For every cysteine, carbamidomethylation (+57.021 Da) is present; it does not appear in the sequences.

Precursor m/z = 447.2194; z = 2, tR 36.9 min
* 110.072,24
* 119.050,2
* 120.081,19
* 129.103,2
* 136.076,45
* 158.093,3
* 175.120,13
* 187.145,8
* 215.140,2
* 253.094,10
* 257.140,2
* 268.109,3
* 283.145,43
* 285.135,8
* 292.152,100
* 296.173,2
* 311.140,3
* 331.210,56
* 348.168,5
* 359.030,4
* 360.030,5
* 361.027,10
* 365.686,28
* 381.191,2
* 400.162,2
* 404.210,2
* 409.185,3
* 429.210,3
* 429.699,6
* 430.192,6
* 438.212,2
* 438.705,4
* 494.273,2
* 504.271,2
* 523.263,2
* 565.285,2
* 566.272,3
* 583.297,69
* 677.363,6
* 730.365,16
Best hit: YFHDGVR
Match confidence: 90%
Also possible: none
Formula: C41H56N12O11
Explained intensity: 88%
From protein: Importin-5 (IPO5, O00410)
Protein positions: 714-720
Organism: Homo sapiens
Precursor neutral mass: 892.424 Da
Order not shown by the fragments: H3-D4, G5-V6
Annotation:
* 292.152 = y(5)++
* 583.297 = y(5)
* 331.210 = y(3)
* 136.076 = imm. Y
* 283.145 = a(2)
* 365.686 = y(6)++
* 110.072 = imm. H
* 120.081 = imm. F
* 730.365 = y(6)
* 175.120 = y(1)
* 253.094 = int. HD
* 285.135 = int. FH
* 430.192 = b(3)-H2O
* 438.705 = parent-NH3++
* 409.185 = int. HDGV
* 566.272 = y(5)-NH3
* 311.140 = b(2)
* 429.210 = y(4)-NH3
* 158.093 = y(1)-NH3
* 257.140 = int. FH-CO
* 400.162 = int. FHD
* 438.212 = parent-H2O++
* 565.285 = y(5)-H2O

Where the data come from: Taxonomy: Homo sapiens. MS/MS fragmentation: HCD.